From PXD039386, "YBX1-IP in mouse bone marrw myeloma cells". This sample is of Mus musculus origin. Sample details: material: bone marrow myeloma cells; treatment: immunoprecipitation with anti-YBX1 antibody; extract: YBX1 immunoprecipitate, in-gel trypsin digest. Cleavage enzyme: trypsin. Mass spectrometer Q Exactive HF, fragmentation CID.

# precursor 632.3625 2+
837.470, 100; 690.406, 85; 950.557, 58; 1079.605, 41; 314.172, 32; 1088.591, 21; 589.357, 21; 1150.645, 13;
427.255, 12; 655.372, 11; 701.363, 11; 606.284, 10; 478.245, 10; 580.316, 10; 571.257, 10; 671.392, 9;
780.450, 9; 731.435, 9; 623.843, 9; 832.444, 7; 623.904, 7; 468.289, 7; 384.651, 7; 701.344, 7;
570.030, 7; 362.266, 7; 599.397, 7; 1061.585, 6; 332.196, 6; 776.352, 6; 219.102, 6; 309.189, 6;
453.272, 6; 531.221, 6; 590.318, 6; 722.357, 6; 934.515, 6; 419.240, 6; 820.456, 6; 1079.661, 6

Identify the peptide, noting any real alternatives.
IAELFTDLLTK (99%)

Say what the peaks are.
314.172 [b3], 419.240 [y7^2], 427.255 [b4], 589.357 [y5], 690.406 [y6], 837.470 [y7], 950.557 [y8], 1061.585 [y9-H2O], 1079.605 [y9], 1150.645 [y10]

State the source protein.
Cytosolic phospholipase A2 beta (Pla2g4b, P0C871), residues 551 to 561; number of other genes with the same peptide: 1.

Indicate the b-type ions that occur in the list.
b3 and b4.

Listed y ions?
y5, y6, y7, y8, y9 and y10.